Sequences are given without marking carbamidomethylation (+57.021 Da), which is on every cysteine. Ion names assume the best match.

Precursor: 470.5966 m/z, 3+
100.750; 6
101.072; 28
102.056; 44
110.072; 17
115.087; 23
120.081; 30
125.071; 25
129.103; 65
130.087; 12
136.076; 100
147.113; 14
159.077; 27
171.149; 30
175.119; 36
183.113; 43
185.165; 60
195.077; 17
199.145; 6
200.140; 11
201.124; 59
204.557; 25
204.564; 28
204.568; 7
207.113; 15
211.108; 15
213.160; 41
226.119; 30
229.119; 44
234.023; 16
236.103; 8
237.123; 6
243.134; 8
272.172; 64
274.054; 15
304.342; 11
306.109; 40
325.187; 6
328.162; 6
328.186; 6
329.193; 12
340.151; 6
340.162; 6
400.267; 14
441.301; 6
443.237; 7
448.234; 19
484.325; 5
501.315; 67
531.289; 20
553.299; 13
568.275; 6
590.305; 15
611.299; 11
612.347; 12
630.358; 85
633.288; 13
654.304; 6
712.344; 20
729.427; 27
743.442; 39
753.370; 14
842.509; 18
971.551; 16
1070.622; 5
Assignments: Q immonium (101.072); E immonium (102.056); y1 (175.119); b2-NH3 (195.077); y2 (272.172); PQV internal (325.187); VEV internal (328.186); b3 (340.162); y3 (400.267); y4 (501.315); PQVEV internal (553.299); b5 (568.275); y5-H2O (612.347); y5 (630.358); y6 (743.442); y7 (842.509); y8 (971.551); y9 (1070.622)
Best candidate: NPQVEVLETKPR (near certain)
Mods: none | Precursor mass error: +0.4 ppm | Matched intensity: 32%

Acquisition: Proteolysis was carried out with trypsin. These spectra were measured on Q Exactive.